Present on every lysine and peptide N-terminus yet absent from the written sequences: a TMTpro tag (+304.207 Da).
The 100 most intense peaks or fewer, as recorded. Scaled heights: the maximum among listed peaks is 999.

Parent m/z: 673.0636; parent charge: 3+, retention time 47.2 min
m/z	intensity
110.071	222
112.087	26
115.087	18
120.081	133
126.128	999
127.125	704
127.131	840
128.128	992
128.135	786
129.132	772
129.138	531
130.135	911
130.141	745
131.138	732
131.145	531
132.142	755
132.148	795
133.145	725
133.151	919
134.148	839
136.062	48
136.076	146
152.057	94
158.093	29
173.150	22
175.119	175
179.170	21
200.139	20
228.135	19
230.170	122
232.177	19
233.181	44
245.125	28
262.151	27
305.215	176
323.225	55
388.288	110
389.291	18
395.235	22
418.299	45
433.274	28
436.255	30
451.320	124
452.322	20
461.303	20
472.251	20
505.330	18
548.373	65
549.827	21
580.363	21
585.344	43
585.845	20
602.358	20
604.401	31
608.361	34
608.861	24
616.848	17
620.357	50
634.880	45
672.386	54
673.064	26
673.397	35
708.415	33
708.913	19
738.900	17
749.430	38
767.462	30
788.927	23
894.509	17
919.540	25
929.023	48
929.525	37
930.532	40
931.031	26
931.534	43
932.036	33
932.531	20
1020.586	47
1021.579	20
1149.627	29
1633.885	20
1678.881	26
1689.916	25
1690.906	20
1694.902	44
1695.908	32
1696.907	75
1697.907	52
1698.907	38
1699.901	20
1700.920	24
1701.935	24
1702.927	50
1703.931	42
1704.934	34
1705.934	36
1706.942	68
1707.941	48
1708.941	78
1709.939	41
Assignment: MKETAVFINISR (firm, 99%)
Elemental formula: C78[13C]14H155N19[15N]4O24S; Error: +0.1 ppm; Cleavages seen: 9 of 11; From protein: Glyoxylate reductase/hydroxypyruvate reductase (GRHPR, Q9UBQ7); Taxon: Homo sapiens
Ions assigned: y1 175.119; y2 262.151; y5 602.358; y6 749.430; y8 919.540; y9 1020.586; y10 1149.627; b1 436.255; b4 2+ 549.827; b5 2+ 585.344; b6 2+ 634.880; b7 2+ 708.415; y1-NH3 158.093; y2-NH3 245.125; y4-NH3 472.251; precursor 3+ 673.064; imm R-NH3 112.087; imm F 120.081; whole tag 305.215; tag reporter 126.128; tag reporter 127.125; tag reporter 127.131; tag reporter 128.128; tag reporter 128.135; tag reporter 129.132; tag reporter 129.138; tag reporter 130.135; tag reporter 130.141; tag reporter 131.138; tag reporter 131.145; tag reporter 132.142; tag reporter 132.148; tag reporter 133.145; tag reporter 133.151; tag reporter 134.148; b5 2+ isotope 585.845; precursor 3+ isotope 673.397; b7 2+ isotope 708.913

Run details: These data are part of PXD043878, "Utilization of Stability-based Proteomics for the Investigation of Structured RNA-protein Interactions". In terms of species, the sample is from Homo sapiens. The sample: strain: LNCaP; material: nuclear lysate. Proteins were proteolysed with trypsin. The fragmentation method was HCD, and the measurements were made on Orbitrap Exploris 480.